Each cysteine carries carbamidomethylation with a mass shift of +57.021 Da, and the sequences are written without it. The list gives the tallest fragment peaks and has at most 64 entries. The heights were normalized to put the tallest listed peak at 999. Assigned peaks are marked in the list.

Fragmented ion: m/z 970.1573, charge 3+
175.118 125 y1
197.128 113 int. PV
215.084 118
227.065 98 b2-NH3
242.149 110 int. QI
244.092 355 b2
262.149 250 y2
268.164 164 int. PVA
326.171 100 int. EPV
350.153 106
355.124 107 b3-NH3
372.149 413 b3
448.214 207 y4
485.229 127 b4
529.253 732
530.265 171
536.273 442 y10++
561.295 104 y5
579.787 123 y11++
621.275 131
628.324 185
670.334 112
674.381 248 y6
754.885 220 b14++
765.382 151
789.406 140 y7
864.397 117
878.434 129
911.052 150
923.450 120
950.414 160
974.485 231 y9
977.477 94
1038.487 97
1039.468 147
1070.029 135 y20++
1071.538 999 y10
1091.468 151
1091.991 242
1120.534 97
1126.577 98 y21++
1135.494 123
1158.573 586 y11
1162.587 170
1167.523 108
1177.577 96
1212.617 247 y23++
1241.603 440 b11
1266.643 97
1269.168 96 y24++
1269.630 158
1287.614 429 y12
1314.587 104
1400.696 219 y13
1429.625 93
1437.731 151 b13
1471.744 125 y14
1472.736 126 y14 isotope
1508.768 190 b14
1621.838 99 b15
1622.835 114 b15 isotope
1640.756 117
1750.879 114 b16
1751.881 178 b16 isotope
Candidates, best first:
1. DQQITALGREEPVAIESPGQDLLGESR [99%]
Modified residues: none; Elemental formula: C122H202N36O46; Error: -2.5 ppm; Bond coverage: 18 of 26; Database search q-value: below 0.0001; Taxon: Homo sapiens; Measured neutral mass: 2907.450 Da; Residues the ladder does not order: D1-Q2, T5-A6, G8-E11, P12-V13, G19-Q20, G24-E25

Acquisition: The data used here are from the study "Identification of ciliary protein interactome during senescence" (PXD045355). In terms of species, the sample is from Homo sapiens. Conditions of this sample: strain: RPTEC/TERT1; material: renal proximal tubular epithelial cells; genotype: APEX2 only; extract: streptavidin enrichment of biotinylated proteins. Enzyme: trypsin. Instrument of acquisition: Q Exactive.